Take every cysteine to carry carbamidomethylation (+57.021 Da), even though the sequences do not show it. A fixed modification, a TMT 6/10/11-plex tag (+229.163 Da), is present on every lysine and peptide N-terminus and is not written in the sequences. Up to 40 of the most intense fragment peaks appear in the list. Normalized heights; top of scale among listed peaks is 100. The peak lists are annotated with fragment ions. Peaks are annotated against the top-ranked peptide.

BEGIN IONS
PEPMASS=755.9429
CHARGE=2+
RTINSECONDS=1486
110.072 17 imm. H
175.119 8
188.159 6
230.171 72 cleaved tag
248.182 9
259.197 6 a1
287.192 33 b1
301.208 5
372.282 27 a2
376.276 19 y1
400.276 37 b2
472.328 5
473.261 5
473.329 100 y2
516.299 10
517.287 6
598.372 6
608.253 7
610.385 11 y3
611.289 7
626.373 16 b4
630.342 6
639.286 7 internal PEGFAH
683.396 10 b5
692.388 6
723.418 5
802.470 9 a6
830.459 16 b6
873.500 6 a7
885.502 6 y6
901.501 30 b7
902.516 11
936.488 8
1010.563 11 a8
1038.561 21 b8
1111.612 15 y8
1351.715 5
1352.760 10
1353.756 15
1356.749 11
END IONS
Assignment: GLPEGFAHPK
ID confidence: confident
Modifications: only the fixed ones | Formula: C65[13C]8H113N15[15N]2O17 | Explained intensity: 76% | Bond coverage: 8 of 9 | Neutral mass: 1509.871 Da | Order taken from the database: P3-E4

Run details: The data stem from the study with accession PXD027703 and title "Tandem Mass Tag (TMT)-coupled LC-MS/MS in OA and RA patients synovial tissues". Sample source (organism): Homo sapiens. Synovial tissue lysed in SDT buffer (SDS, Tris, DTT), trypsin digestion, TMT labelling, high pH reversed-phase fractionation into fractions, LC-MS/MS on Q Exactive. Experimental condition: run type: fraction series; material: synovial tissue; mixed groups: rheumatoid arthritis pools and osteoarthritis pools; extract: high pH reversed-phase peptide fraction. enzyme=trypsin. Instrument: Q Exactive; fragmentation: HCD.